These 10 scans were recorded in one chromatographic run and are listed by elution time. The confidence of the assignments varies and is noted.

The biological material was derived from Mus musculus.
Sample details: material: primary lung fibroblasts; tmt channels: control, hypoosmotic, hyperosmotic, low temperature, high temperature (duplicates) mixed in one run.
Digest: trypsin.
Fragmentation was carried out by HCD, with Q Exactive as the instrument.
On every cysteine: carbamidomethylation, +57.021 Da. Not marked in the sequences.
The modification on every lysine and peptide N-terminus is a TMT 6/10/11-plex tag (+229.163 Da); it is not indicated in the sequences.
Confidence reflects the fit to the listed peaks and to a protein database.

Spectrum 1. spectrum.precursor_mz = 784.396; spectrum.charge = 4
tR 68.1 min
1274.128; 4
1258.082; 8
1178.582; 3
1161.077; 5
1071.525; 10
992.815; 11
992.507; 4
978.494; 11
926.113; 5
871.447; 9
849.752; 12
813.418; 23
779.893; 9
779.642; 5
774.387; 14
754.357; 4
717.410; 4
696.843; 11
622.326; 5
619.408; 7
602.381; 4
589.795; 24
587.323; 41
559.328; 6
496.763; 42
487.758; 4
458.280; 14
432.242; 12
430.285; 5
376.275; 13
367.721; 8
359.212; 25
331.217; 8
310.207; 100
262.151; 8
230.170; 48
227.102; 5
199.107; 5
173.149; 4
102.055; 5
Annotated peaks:
- 376.275: y1
- 619.408: y3
- 310.207: y3^2+
- 367.721: y4^2+
- 432.242: y5^2+
- 496.763: y6^2+
- 1178.582: y8
- 589.795: y8^2+
- 696.843: y10^2+
- 754.357: y11^2+
- 622.326: y12^3+
- 1161.077: y16^2+
- 774.387: y16^3+
- 1274.128: y18^2+
- 849.752: y18^3+
- 359.212: b1
- 458.280: b2
- 587.323: b3
- 813.418: b5
- 871.447: b11^2+
- 978.494: b13^2+
- 1071.525: b15^2+
- 1258.082: b18^2+
- 602.381: y3-17
- 717.410: y4-17
- 487.758: y6-18^2+
- 331.217: a1
- 430.285: a2
- 559.328: a3
- 779.642: precursor-18^4+
- 779.893: precursor-17^4+
- 199.107: internal-PT
- 227.102: internal-EP
- 102.055: Imm-E
- 230.170: tag ion
Putative peptide: EVEPEPTEEKDVDADEEDSRK selected as M+1 (99%)
Mods: only the fixed ones
Calculated mass: 3132.5555 Da
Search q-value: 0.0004
Residues whose order the peaks leave open: P4-E5, P6-E9, V12-D13, A14-D15, S19-R20

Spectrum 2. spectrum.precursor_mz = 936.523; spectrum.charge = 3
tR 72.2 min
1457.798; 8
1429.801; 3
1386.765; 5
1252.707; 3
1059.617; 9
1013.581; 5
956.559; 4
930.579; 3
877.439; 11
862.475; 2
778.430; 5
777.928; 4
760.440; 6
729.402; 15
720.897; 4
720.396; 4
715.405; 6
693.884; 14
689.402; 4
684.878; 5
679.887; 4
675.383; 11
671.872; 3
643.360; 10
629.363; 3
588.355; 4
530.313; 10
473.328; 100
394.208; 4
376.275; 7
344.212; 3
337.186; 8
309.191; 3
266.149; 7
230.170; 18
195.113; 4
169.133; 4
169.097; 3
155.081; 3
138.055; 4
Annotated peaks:
- 376.275: y1
- 473.328: y2
- 588.355: y3
- 689.402: y4
- 760.440: y5
- 956.559: y7
- 1013.581: y8
- 1252.707: y11
- 675.383: y12^2+
- 344.212: b1
- 930.579: b4
- 1059.617: b5
- 530.313: b5^2+
- 643.360: b7^2+
- 1386.765: b8
- 693.884: b8^2+
- 1457.798: b9
- 729.402: b9^2+
- 777.928: b10^2+
- 684.878: b8-18^2+
- 720.396: b9-18^2+
- 1429.801: a9
- 155.081: internal-GP
- 169.097: internal-AP
- 195.113: internal-PP
- 266.149: internal-APP
- 337.186: internal-APPA
- 394.208: internal-PPAAG
- 230.170: tag ion
- 720.897: b9-18^2+ isotope
- 778.430: b10^2+ isotope
Putative peptide: NQTKEPETAPPAAGPVATDPK selected as M+1 (99%)
Mods: only the fixed ones
Calculated mass: 2805.5481 Da
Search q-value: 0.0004
Residues whose order the peaks leave open: Q2-K4, P6-E7, P11-A13, P15-V16

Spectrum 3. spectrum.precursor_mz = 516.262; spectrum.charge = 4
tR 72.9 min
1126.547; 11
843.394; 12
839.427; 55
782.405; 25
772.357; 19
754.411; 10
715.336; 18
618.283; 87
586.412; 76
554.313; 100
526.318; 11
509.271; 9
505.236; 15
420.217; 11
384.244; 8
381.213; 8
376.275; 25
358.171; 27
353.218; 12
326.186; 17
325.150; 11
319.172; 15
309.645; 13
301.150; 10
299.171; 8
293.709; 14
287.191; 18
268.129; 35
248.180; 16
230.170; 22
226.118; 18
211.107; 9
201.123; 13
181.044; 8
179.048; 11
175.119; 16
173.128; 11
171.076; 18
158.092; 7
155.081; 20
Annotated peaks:
- 175.119: y1
- 319.172: y3
- 505.236: y5
- 618.283: y6
- 309.645: y6^2+
- 715.336: y7
- 358.171: y7^2+
- 772.357: y8
- 843.394: y9
- 1126.547: y12
- 287.191: b1
- 384.244: b2
- 554.313: b4
- 782.405: b6
- 839.427: b7
- 158.092: y1-17
- 526.318: a4
- 754.411: a6
- 155.081: internal-GP
- 171.076: internal-P[Oxidation]G
- 211.107: internal-PP[Oxidation]
- 226.118: internal-AGP
- 268.129: internal-PP[Oxidation]G
- 299.171: internal-GLAG
- 325.150: internal-GPP[Oxidation]G
- 381.213: internal-PP[Oxidation]GL
- 509.271: internal-PP[Oxidation]GLAG
- 230.170: tag ion
Putative peptide: GPP[Oxidation]GPMGPP[Oxidation]GLAGPP[Oxidation]GESGR (70%)

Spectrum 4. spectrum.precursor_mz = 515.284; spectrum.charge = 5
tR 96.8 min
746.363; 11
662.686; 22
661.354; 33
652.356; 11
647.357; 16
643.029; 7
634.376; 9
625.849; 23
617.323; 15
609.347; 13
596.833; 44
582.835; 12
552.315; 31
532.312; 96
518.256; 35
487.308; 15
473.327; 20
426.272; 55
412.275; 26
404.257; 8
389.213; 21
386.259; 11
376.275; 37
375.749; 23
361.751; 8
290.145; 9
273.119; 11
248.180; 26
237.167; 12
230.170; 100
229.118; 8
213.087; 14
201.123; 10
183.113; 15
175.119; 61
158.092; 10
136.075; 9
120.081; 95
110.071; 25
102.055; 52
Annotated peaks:
- 175.119: y1
- 290.145: y2
- 389.213: y3
- 518.256: y4
- 617.323: y5
- 746.363: y6
- 552.315: y7^2+
- 625.849: y8^2+
- 375.749: b2^2+
- 426.272: b3^2+
- 532.312: b5^2+
- 596.833: b6^2+
- 661.354: b7^2+
- 609.347: b9^3+
- 652.356: b10^3+
- 158.092: y1-17
- 273.119: y2-17
- 201.123: internal-EV-28
- 213.087: internal-PD
- 229.118: internal-EV
- 487.308: internal-KE
- 634.376: internal-EFK
- 102.055: Imm-E
- 120.081: Imm-F
- 136.075: Imm-Y
- 230.170: tag ion
Putative peptide: YKTPDEEFKEVEVDR selected as M+1 (99%)
Mods: only the fixed ones
Calculated mass: 2570.3837 Da
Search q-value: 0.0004
Residues whose order the peaks leave open: Y1-K2, P4-D5

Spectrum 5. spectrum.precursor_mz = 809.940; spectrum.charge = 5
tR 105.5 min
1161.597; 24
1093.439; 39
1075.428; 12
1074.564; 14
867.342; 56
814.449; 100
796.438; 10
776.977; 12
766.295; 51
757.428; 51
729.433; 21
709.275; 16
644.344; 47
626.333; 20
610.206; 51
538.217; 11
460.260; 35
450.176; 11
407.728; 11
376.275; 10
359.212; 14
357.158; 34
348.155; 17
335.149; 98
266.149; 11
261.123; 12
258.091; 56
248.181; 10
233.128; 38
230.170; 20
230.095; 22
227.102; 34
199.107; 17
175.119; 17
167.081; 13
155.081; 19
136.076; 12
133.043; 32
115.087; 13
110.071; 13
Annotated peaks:
- 175.119: y1
- 335.149: y2
- 450.176: y3
- 610.206: y4
- 709.275: y5
- 766.295: y6
- 867.342: y7
- 1093.439: y9
- 359.212: b1
- 460.260: b2
- 644.344: b4
- 757.428: b5
- 814.449: b6
- 1074.564: b8
- 1161.597: b9
- 1075.428: y9-18
- 538.217: y9-18^2+
- 626.333: b4-18
- 796.438: b6-18
- 729.433: a5
- 155.081: internal-GP
- 199.107: internal-TP
- 227.102: internal-PE
- 230.095: internal-PC-28
- 233.128: internal-PY-28
- 258.091: internal-PC
- 261.123: internal-PY
- 348.155: internal-PYS
- 357.158: internal-PCV
- 110.071: Imm-H
- 133.043: Imm-C(cam)
- 136.076: Imm-Y
- 230.170: tag ion
Putative peptide: ETPSLGPYSPCVLCTCN[Deamidated]GHSETCDPETGVCDCR (45%) / ETPSLGPYSPCVLCTCNGHSETCDPETGVCDCR selected as M+1 (45%)

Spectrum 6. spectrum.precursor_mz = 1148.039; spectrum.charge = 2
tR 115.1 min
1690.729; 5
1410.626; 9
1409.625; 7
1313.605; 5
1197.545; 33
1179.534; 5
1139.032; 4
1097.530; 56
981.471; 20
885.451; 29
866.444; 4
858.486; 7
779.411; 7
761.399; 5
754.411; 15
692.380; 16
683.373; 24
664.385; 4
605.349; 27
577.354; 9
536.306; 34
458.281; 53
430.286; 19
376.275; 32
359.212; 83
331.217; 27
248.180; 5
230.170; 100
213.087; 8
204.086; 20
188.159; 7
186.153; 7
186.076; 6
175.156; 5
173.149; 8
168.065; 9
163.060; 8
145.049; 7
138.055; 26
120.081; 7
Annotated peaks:
- 376.275: y1
- 536.306: y2
- 683.373: y3
- 754.411: y4
- 885.451: y5
- 1097.530: y7
- 1313.605: y9
- 359.212: b1
- 458.281: b2
- 605.349: b3
- 692.380: b4
- 779.411: b5
- 866.444: b6
- 981.471: b7
- 1197.545: b9
- 1409.625: b11
- 1410.626: y10-18
- 761.399: b5-18
- 1179.534: b9-18
- 331.217: a1
- 430.286: a2
- 577.354: a3
- 664.385: a4
- 1139.032: precursor-17^2+
- 213.087: internal-DP
- 120.081: Imm-F
- 230.170: tag ion
Putative peptide: EVFSSSDTDPDMAFCK selected as M+1 (99%)
Mods: only the fixed ones
Calculated mass: 2293.0648 Da
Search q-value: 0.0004
Residues whose order the peaks leave open: T8-D9, P10-D11

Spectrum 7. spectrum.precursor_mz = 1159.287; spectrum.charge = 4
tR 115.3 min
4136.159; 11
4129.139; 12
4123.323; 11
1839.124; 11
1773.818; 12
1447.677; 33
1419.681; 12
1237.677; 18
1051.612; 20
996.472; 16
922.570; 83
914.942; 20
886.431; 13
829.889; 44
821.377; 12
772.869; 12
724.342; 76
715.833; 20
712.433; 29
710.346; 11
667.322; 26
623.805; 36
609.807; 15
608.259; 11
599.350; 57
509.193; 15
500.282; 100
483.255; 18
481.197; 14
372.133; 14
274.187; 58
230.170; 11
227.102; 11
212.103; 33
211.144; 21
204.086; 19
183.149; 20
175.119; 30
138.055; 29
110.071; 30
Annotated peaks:
- 175.119: y1
- 274.187: y2
- 500.282: y4
- 599.350: y5
- 712.433: y6
- 922.570: y8
- 1051.612: y9
- 1237.677: y11
- 1773.818: y15
- 623.805: b9^2+
- 667.322: b10^2+
- 1447.677: b11
- 724.342: b11^2+
- 772.869: b12^2+
- 829.889: b13^2+
- 886.431: b14^2+
- 914.942: b15^2+
- 996.472: b16^2+
- 483.255: y4-17
- 715.833: b11-17^2+
- 821.377: b13-17^2+
- 1419.681: a11
- 183.149: internal-PL-28
- 211.144: internal-PL
- 212.103: internal-NP
- 227.102: internal-EP
- 372.133: internal-PCN
- 509.193: internal-PCNH
- 608.259: internal-PCNHV
- 110.071: Imm-H
- 230.170: tag ion
Putative peptide: VRAEGQSCESNPNLGYPCNHVM[Oxidation]LSCCEGEEPLIVPEVR selected as M+2 (65%) / VRAEGQSCESNPNLGYP[Oxidation]CNHVMLSCCEGEEPLIVPEVR selected as M+2 (20%)

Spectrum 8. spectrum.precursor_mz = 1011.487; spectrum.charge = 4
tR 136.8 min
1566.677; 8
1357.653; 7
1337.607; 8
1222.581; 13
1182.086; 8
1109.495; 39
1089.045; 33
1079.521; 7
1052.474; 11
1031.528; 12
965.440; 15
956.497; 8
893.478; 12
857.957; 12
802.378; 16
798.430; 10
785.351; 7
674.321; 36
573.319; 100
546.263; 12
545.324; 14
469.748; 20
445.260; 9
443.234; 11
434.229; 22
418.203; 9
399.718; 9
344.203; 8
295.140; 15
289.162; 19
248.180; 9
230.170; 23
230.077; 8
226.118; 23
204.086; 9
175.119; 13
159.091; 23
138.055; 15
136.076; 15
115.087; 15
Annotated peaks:
- 175.119: y1
- 289.162: y2
- 418.203: y3
- 546.263: y4
- 674.321: y6
- 802.378: y7
- 965.440: y8
- 1052.474: y9
- 1109.495: y10
- 1222.581: y11
- 1337.607: y12
- 1566.677: y14
- 445.260: b3
- 573.319: b4
- 798.430: b6
- 956.497: b8
- 1357.653: b13
- 857.957: b14^2+
- 893.478: b15^2+
- 1031.528: b17^2+
- 1089.045: b18^2+
- 1182.086: b19^2+
- 785.351: y7-17
- 545.324: a4
- 226.118: internal-QP
- 230.077: internal-ND
- 136.076: Imm-Y
- 159.091: Imm-W
- 230.170: tag ion
Putative peptide: ASGQPQSAAASGDKAFEDWLNDDLGSYQGAQENR selected as M+1 (99%)
Mods: only the fixed ones
Calculated mass: 4040.9142 Da
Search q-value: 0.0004
Residues whose order the peaks leave open: A1-G3, P5-Q6, S7-A8, A9-D13, F16-E17, N21-D22, G29-A30

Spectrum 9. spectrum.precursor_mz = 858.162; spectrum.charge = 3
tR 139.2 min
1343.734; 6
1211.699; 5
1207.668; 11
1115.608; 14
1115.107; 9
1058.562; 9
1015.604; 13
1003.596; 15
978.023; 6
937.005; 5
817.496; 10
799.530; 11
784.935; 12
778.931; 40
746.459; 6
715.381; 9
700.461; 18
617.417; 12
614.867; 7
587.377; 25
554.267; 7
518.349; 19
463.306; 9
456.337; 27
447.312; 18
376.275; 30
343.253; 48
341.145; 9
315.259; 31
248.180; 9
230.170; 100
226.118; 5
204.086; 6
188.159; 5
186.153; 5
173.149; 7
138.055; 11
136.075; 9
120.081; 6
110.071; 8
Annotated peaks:
- 376.275: y1
- 447.312: y2
- 518.349: y3
- 617.417: y4
- 746.459: y5
- 817.496: y6
- 1003.596: y8
- 1343.734: y11
- 778.931: y13^2+
- 1058.562: y18^2+
- 1115.107: y19^2+
- 343.253: b1
- 456.337: b2
- 587.377: b3
- 700.461: b4
- 799.530: b5
- 1015.604: b7
- 614.867: b9^2+
- 784.935: b12^2+
- 978.023: b16^2+
- 1211.699: b9-17
- 315.259: a1
- 226.118: internal-PQ
- 341.145: internal-PQD
- 230.170: tag ion
- 1115.608: y19^2+ isotope
Putative peptide: IIMIVTDGRPQDSVAEVAAK selected as M+1 (99%)
Mods: only the fixed ones
Calculated mass: 2570.4508 Da
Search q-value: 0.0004
Residues whose order the peaks leave open: T6-D7, G8-R9, P10-D12, S13-V14

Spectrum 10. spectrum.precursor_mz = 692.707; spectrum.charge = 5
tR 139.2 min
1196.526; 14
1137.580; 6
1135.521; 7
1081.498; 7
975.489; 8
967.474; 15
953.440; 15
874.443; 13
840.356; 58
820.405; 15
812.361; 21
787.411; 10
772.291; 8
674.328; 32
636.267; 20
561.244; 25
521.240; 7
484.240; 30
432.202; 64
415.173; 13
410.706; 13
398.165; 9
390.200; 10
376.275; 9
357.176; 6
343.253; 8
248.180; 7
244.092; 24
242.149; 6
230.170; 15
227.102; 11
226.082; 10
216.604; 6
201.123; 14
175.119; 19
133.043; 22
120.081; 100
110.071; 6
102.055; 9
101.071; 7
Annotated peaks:
- 175.119: y1
- 432.202: y3
- 216.604: y3^2+
- 561.244: y4
- 674.328: y5
- 787.411: y6
- 874.443: y7
- 975.489: y8
- 1135.521: y9
- 390.200: b1
- 521.240: b2
- 636.267: b3
- 840.356: b5
- 953.440: b6
- 1081.498: b7
- 1196.526: b8
- 415.173: y3-17
- 812.361: a5
- 201.123: internal-SL
- 227.102: internal-PE
- 242.149: internal-LQ
- 244.092: internal-QD
- 357.176: internal-LQD
- 398.165: internal-PEGN
- 101.071: Imm-Q
- 102.055: Imm-E
- 120.081: Imm-F
- 133.043: Imm-C(cam)
- 230.170: tag ion
Putative peptide: CMDGFLQDPEGNCVDINECTSLLEPCR selected as M+1 (95%)
Mods: only the fixed ones
Calculated mass: 3457.4920 Da
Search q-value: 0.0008
Residues whose order the peaks leave open: G4-F5, P9-E18, P25-C26